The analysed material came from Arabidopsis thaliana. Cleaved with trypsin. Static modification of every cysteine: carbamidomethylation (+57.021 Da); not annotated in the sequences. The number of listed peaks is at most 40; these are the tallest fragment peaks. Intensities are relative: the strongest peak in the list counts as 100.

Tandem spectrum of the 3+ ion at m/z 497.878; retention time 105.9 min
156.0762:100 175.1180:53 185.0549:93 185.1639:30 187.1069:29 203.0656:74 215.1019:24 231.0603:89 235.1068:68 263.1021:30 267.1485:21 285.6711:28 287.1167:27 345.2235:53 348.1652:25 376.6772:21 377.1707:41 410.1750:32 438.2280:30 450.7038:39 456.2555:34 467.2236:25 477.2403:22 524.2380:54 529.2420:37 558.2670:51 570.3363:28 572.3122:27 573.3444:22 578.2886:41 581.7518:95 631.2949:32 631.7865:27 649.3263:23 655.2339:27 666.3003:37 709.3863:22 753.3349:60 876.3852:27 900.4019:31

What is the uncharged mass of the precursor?
Subtract 1.00728 from the m/z and multiply the result by 3: 1490.612 Da.

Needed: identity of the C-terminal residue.
The residue is histidine (H).

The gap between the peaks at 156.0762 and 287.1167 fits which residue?
Subtraction gives 131.0405, which matches the residue mass of methionine (M) (131.0405).

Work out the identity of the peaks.
y1 = 156.0762, y2 = 287.1167, y4 = 529.2420, y5 = 666.3003, y6 = 753.3349, y6(2+) = 377.1707, y7 = 900.4019, y7(2+) = 450.7038, y8(2+) = 524.2380, y9(2+) = 581.7518, b2 = 231.0603, a2 = 203.0656, internal DV-28 = 187.1069, internal DV = 215.1019, internal FS = 235.1068, internal DF = 263.1021, internal SHLE = 467.2236

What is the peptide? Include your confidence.
DDVDFFSHLEMH
Match confidence: 99%

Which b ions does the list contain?
b2.

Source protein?
Spliceosome-associated protein 130 A (SAP130A, P0DKL4), residues 1134 to 1145 (other genes whose proteins hold it: 2).

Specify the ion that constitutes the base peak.
The signal at m/z 156.0762 corresponds to y1, namely the last residue (H), charge 1+.

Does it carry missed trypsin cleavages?
No site was missed.